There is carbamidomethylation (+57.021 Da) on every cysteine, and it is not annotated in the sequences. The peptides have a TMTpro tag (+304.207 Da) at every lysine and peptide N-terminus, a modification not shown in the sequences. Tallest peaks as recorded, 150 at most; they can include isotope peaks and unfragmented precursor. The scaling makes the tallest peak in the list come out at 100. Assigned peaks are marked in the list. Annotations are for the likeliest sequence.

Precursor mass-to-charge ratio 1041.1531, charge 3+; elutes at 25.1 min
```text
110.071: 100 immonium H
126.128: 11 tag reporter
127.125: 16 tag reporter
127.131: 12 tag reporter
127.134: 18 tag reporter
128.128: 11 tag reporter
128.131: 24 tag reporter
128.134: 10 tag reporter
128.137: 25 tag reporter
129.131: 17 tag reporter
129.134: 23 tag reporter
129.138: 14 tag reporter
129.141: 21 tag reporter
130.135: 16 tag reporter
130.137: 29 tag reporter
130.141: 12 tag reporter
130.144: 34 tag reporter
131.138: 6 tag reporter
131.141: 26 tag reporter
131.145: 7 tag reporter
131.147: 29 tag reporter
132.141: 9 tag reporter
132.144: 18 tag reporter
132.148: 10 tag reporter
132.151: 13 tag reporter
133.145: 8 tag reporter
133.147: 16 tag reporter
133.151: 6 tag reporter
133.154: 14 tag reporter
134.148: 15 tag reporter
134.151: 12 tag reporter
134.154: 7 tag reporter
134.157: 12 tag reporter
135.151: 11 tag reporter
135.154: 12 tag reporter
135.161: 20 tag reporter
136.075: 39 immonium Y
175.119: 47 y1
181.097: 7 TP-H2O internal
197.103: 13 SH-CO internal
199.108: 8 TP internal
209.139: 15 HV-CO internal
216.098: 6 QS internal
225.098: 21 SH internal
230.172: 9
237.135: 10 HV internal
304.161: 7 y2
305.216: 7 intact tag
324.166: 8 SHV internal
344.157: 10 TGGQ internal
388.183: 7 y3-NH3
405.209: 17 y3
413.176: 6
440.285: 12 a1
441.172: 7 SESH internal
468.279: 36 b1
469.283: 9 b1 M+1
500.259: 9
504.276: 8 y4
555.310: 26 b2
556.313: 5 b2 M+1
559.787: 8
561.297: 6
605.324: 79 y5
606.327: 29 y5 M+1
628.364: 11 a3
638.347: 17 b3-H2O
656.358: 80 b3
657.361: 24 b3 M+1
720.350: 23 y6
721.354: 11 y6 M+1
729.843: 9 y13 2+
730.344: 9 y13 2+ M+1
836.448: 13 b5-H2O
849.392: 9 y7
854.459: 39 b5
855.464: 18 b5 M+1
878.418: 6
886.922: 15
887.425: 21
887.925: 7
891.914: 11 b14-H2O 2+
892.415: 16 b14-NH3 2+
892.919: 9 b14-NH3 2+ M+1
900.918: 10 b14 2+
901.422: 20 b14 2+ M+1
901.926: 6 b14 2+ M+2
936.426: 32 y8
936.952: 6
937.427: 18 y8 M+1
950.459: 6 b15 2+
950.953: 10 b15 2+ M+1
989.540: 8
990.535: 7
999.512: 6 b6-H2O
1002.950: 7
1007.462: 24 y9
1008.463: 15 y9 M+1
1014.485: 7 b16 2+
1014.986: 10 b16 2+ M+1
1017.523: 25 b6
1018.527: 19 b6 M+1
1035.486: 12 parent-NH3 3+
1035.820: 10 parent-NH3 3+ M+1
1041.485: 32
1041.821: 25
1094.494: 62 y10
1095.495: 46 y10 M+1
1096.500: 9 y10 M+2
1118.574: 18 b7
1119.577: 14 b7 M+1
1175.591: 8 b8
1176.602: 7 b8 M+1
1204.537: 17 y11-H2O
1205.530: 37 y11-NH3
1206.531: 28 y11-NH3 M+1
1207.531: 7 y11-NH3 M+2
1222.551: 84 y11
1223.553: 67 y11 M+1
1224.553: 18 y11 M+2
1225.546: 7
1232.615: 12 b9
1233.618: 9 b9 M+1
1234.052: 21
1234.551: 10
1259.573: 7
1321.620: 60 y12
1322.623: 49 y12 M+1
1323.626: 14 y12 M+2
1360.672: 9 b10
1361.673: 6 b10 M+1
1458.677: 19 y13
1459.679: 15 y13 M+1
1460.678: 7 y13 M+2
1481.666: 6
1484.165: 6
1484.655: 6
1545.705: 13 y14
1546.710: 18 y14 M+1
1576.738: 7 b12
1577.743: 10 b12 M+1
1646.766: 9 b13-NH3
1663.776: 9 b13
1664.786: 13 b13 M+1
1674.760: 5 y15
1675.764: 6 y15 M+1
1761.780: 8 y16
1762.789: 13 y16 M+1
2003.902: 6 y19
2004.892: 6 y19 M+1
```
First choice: YSTPTYTGGQSESHVQSASEDTVTER (very high)
Modifications: only the fixed ones | Elemental formula: C124[13C]7H202N34[15N]2O52 | Share of listed intensity explained: 91% | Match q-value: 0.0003 | Source protein: tRNA (guanine(27)-N(2))-dimethyltransferase (TRMT1L, Q7Z2T5) | Position in protein: 691-716 | Species: Homo sapiens | Measured neutral mass: 3120.437 Da | Residues the ladder does not order: P4-T5

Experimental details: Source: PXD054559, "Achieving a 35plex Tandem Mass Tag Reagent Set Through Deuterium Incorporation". Species sampled: Homo sapiens. Sample conditions: material: cells. Proteolytic enzyme: trypsin. Which fragmentation method? HCD.